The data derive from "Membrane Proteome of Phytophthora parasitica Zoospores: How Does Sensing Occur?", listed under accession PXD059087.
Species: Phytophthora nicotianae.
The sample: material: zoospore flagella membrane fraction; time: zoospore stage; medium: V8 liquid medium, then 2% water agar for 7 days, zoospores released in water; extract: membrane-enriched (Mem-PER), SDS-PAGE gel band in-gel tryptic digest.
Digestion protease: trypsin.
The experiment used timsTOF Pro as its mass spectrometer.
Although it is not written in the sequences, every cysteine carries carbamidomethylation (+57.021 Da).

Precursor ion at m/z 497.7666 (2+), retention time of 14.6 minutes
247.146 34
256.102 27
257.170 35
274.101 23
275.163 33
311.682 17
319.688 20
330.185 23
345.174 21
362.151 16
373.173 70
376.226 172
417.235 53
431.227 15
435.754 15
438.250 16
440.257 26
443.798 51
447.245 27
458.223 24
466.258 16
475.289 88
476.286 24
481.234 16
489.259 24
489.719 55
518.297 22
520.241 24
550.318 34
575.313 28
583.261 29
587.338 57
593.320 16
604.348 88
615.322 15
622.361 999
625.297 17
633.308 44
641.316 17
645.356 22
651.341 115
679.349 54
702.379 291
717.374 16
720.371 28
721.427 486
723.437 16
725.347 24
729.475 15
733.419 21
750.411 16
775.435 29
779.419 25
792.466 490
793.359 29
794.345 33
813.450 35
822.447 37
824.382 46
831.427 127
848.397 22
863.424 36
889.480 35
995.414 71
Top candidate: DSAVFVTQK [confident, 99%]
PTMs: none
Share of listed intensity explained: 58%
Cleavages seen: 6 of 8
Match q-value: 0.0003
Residues the ladder does not order: T7-K9
Fragment matches:
247.146 34 internal VF
256.102 27 unknown
257.170 35 unknown
274.101 23 b3
275.163 33 unknown
311.682 17 y5^2+
319.688 20 unknown
330.185 23 unknown
345.174 21 unknown
362.151 16 unknown
373.173 70 b4
376.226 172 y3
417.235 53 unknown
431.227 15 unknown
435.754 15 unknown
438.250 16 unknown
440.257 26 y8^2+
443.798 51 unknown
447.245 27 unknown
458.223 24 unknown
466.258 16 unknown
475.289 88 y4
476.286 24 unknown
481.234 16 unknown
489.259 24 parent-NH3^2+
489.719 55 unknown
518.297 22 unknown
520.241 24 b5
550.318 34 unknown
575.313 28 unknown
583.261 29 unknown
587.338 57 unknown
593.320 16 unknown
604.348 88 y5-H2O
615.322 15 unknown
622.361 999 y5
625.297 17 unknown
633.308 44 unknown
641.316 17 unknown
645.356 22 unknown
651.341 115 unknown
679.349 54 unknown
702.379 291 unknown
717.374 16 unknown
720.371 28 unknown
721.427 486 y6
723.437 16 unknown
725.347 24 unknown
729.475 15 unknown
733.419 21 unknown
750.411 16 unknown
775.435 29 y7-NH3
779.419 25 unknown
792.466 490 y7
793.359 29 unknown
794.345 33 unknown
813.450 35 unknown
822.447 37 unknown
824.382 46 unknown
831.427 127 unknown
848.397 22 unknown
863.424 36 unknown
889.480 35 unknown
995.414 71 unknown